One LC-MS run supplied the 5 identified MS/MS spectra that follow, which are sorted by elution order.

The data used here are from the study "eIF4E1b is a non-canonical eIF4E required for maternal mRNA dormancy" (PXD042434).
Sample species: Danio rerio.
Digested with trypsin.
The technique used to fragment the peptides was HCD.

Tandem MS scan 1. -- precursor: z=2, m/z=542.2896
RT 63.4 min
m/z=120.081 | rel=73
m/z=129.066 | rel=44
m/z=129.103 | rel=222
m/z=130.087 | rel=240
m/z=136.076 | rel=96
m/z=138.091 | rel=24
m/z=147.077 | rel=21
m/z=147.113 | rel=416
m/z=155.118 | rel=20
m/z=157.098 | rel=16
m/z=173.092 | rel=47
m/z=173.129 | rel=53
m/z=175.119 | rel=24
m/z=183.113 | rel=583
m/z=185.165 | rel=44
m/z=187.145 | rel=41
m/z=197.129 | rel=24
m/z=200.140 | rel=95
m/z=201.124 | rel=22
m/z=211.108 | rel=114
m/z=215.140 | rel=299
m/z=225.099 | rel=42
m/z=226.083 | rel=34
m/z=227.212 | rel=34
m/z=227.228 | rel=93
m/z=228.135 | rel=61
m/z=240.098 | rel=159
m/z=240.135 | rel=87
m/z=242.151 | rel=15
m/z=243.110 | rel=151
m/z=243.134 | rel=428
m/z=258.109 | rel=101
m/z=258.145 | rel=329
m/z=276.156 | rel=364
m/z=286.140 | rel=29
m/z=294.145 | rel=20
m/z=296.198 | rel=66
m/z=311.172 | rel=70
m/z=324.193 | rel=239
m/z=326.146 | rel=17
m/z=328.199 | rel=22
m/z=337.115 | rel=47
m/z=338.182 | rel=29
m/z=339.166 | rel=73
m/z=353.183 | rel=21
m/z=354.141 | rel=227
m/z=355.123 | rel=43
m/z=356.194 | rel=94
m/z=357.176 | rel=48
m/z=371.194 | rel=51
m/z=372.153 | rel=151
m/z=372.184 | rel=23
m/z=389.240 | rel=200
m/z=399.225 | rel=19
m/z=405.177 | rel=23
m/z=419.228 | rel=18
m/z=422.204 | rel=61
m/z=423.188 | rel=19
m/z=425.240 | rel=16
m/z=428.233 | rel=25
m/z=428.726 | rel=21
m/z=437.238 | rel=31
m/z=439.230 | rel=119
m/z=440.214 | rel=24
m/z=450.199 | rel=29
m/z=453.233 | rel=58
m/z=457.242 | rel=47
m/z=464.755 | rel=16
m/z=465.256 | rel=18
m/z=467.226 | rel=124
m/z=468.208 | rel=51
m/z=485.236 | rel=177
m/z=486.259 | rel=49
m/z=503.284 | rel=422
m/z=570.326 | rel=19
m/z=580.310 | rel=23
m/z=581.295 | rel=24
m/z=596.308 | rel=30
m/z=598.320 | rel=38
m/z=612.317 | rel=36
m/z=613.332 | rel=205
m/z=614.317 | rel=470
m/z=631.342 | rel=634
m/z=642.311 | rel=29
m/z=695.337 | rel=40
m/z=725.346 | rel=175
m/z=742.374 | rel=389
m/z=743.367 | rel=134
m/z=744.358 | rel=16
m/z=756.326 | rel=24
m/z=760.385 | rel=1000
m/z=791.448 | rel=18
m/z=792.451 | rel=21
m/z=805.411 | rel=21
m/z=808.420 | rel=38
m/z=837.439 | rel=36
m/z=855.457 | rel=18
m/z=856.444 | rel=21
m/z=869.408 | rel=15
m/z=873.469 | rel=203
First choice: (pyro)-QVLEQNIEK, 0.99
Molecular formula: C47H78N12O17
Matched intensity: 79%
Peaks accounted for: 147.11 [y1], 276.16 [y2], 389.24 [y3], 503.28 [y4], 631.34 [y5], 760.39 [y6], 873.47 [y7], 437.24 [y7 2+], 211.11 [b2], 324.19 [b3], 453.23 [b4], 581.30 [b5], 695.34 [b6], 808.42 [b7], 129.10 [y1-H2O], 130.09 [y1-NH3], 258.15 [y2-H2O], 486.26 [y4-NH3], 613.33 [y5-H2O], 614.32 [y5-NH3], 742.37 [y6-H2O], 372.18 [y6-NH3 2+], 855.46 [y7-H2O], 856.44 [y7-NH3], 428.23 [y7-H2O 2+], 428.73 [y7-NH3 2+], 183.11 [a2], 296.20 [a3], 425.24 [a4], 200.14 [int. NI-CO], 215.14 [int. LE-CO], 228.14 [int. NI], 240.10 [int. EQ-H2O], 243.11 [int. QN], 243.13 [int. LE], 258.11 [int. EQ], 339.17 [int. NIE-H2O], 353.18 [int. LEQ-H2O], 354.14 [int. EQN-H2O], 356.19 [int. QNI], 357.18 [int. NIE], 371.19 [int. LEQ], 372.15 [int. EQN], 485.24 [int. LEQN]

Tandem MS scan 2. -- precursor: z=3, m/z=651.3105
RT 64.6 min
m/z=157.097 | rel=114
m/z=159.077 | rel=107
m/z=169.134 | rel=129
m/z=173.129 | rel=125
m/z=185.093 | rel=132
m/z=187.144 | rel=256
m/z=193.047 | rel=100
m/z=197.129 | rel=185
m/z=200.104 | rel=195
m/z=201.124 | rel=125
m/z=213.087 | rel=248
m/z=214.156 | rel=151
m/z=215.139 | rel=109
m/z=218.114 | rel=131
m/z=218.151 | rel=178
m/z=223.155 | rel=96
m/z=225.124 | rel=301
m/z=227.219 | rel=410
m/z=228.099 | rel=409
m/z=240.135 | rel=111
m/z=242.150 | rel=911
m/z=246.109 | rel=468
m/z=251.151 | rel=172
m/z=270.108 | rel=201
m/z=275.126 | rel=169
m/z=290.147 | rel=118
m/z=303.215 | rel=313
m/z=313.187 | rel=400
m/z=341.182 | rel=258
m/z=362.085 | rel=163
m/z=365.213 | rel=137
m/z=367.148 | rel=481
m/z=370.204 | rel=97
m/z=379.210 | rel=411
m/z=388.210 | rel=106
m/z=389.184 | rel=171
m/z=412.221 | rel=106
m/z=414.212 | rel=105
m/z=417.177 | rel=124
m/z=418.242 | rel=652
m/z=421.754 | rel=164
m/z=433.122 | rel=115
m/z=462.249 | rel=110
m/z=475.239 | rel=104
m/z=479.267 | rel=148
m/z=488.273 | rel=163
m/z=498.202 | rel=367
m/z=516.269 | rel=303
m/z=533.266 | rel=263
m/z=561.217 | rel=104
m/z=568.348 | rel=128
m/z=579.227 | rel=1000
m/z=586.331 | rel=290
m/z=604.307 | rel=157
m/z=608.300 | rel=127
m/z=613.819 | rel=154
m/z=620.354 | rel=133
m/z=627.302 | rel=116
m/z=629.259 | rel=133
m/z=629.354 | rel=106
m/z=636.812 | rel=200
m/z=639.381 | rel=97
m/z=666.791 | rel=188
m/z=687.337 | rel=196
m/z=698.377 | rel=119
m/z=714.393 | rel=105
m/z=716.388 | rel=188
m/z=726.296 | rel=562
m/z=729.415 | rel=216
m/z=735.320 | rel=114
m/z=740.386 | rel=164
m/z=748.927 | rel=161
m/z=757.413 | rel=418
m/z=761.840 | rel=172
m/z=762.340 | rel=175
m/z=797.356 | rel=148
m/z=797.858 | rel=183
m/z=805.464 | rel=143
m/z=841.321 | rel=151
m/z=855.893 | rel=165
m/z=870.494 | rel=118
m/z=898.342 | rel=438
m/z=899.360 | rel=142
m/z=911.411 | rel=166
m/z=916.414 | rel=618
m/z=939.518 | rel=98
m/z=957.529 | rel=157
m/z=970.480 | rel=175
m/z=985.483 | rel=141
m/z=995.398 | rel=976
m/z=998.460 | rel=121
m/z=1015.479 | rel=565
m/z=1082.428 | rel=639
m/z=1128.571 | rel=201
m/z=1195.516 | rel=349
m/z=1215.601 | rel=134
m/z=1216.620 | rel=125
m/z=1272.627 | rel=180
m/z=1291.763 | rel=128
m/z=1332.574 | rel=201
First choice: IQLQHHISPGDFPDC[+45.9877]AK, 0.90
Taxon: Danio rerio
Peaks accounted for: 218.15 [y2], 367.15 [y3], 579.23 [y5], 726.30 [y6], 841.32 [y7], 898.34 [y8], 995.40 [y9], 498.20 [y9 2+], 1082.43 [y10], 1195.52 [y11], 1332.57 [y12], 666.79 [y12 2+], 735.32 [y13 2+], 855.89 [y15 2+], 242.15 [b2], 620.35 [b5], 757.41 [b6], 379.21 [b6 2+], 870.49 [b7], 957.53 [b8], 479.27 [b8 2+], 613.82 [b11 2+], 201.12 [y2-NH3], 561.22 [y5-H2O], 911.41 [y16-NH3 2+], 225.12 [b2-NH3], 740.39 [b6-NH3], 370.20 [b6-H2O 2+], 939.52 [b8-H2O], 214.16 [a2], 729.42 [a6], 157.10 [int. SP-CO], 185.09 [int. SP], 213.09 [int. PD], 223.16 [int. HI-CO], 251.15 [int. HI], 270.11 [int. PGD], 275.13 [int. HH], 362.09 [int. PDC[+45.9877]], 388.21 [int. HHI], 417.18 [int. PGDF], 433.12 [int. PDC[+45.9877]A], 475.24 [int. HHIS], 516.27 [int. LQHH], 629.26 [int. PGDFPD]

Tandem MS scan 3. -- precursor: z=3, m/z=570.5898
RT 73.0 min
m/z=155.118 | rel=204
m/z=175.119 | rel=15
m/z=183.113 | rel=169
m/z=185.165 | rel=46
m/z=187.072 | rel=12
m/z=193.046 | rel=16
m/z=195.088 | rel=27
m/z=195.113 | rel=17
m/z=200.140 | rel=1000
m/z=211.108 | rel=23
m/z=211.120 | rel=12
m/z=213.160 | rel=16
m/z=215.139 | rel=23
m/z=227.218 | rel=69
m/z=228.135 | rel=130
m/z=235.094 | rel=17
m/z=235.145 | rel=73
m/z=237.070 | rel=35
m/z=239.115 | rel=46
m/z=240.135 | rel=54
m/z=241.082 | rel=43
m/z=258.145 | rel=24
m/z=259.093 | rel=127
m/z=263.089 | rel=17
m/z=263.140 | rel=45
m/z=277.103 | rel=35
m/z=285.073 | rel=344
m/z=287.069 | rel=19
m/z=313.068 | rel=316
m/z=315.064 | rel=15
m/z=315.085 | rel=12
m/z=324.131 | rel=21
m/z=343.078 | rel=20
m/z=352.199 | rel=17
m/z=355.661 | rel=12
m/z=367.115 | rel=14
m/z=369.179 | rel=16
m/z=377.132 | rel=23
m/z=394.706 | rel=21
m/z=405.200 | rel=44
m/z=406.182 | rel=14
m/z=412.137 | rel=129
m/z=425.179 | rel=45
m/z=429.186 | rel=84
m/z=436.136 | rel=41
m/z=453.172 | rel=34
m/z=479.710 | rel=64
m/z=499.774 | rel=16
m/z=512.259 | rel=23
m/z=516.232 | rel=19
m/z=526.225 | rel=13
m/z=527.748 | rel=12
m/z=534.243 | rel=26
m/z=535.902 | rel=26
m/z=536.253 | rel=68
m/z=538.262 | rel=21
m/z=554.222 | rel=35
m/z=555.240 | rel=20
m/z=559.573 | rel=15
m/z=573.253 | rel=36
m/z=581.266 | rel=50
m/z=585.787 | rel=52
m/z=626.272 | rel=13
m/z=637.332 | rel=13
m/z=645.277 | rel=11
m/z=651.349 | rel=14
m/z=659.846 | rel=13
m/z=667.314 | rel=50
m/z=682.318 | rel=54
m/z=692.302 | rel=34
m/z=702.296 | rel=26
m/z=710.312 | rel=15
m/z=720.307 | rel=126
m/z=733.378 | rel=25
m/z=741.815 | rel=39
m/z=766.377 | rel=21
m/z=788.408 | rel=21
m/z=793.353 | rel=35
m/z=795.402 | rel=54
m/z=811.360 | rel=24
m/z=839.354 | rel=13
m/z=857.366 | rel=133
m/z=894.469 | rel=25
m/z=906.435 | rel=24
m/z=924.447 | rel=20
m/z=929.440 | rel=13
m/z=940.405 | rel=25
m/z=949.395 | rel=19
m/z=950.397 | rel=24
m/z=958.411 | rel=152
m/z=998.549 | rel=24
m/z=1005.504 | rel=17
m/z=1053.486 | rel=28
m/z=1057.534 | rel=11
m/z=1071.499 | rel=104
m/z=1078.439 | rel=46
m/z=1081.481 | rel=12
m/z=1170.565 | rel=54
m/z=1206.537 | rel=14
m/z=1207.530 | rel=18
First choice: NIC[+45.9877]YVITHGEEKEE, 0.90
Peaks accounted for: 277.10 [y2], 405.20 [y3], 534.24 [y4], 720.31 [y6], 857.37 [y7], 429.19 [y7 2+], 958.41 [y8], 479.71 [y8 2+], 1071.50 [y9], 536.25 [y9 2+], 1170.57 [y10], 585.79 [y10 2+], 667.31 [y11 2+], 741.82 [y12 2+], 228.14 [b2], 377.13 [b3], 259.09 [y2-H2O], 516.23 [y4-H2O], 645.28 [y5-H2O], 702.30 [y6-H2O], 839.35 [y7-H2O], 940.41 [y8-H2O], 1053.49 [y9-H2O], 211.11 [b2-NH3], 200.14 [a2], 185.17 [int. VI-CO], 187.07 [int. GE], 195.09 [int. HG], 211.12 [int. TH-CO], 213.16 [int. VI], 215.14 [int. IT], 235.09 [int. IC[+45.9877]-CO], 235.15 [int. YV-CO], 239.12 [int. TH], 240.14 [int. EK-H2O], 258.15 [int. EK], 263.09 [int. IC[+45.9877]], 263.14 [int. YV], 285.07 [int. C[+45.9877]Y-CO], 313.07 [int. C[+45.9877]Y], 324.13 [int. HGE], 352.20 [int. ITH], 412.14 [int. C[+45.9877]YV], 425.18 [int. THGE], 453.17 [int. HGEE]

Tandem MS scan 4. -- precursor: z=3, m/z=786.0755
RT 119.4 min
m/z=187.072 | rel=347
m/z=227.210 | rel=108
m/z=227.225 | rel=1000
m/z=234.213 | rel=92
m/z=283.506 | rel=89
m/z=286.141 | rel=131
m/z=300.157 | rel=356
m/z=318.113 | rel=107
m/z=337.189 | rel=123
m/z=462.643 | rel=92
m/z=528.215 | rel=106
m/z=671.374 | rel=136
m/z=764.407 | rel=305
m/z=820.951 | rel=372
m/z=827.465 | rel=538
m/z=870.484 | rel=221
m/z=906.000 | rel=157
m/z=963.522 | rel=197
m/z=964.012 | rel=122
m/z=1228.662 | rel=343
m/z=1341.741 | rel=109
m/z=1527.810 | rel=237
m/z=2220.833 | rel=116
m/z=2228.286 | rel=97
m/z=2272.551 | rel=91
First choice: EGLMDAVLGEISGEKPIALEER, 0.90
Molecular formula: C101H170N26O36S
Matched intensity: 65%
Taxon: Danio rerio
Peaks accounted for: 827.47 [y7], 1228.66 [y11], 1341.74 [y12], 671.37 [y12 2+], 1527.81 [y14], 764.41 [y14 2+], 820.95 [y15 2+], 870.48 [y16 2+], 906.00 [y17 2+], 963.52 [y18 2+], 187.07 [b2], 300.16 [b3], 528.22 [b5-H2O], 286.14 [int. DAV], 318.11 [int. MDA]

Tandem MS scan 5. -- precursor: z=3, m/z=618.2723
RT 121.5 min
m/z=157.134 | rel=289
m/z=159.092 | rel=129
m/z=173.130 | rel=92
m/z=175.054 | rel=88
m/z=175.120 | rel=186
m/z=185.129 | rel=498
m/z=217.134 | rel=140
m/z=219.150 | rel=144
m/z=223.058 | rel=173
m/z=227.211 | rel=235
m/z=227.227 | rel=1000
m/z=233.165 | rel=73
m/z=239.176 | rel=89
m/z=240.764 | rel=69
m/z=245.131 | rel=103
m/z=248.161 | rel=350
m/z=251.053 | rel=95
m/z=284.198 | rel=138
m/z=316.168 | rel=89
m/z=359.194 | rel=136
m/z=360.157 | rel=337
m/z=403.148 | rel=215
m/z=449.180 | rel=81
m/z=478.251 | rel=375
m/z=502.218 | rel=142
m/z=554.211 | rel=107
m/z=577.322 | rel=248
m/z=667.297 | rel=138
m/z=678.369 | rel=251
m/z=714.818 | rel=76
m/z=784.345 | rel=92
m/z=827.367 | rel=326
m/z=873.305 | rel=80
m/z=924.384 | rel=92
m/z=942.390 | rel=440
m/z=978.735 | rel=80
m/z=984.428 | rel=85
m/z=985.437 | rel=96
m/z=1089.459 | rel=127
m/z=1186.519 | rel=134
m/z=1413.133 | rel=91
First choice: IAVFSC[+45.9877]PFDC[+45.9877]TVTETK, 0.90
Taxon: Danio rerio
Peaks accounted for: 248.16 [y2], 478.25 [y4], 577.32 [y5], 678.37 [y6], 827.37 [y7], 942.39 [y8], 1089.46 [y9], 1186.52 [y10], 185.13 [b2], 284.20 [b3], 667.30 [b6], 359.19 [y3-H2O], 924.38 [y8-H2O], 157.13 [a2], 217.13 [int. PF-CO], 223.06 [int. C[+45.9877]T-CO], 245.13 [int. PF], 251.05 [int. C[+45.9877]T], 360.16 [int. PFD]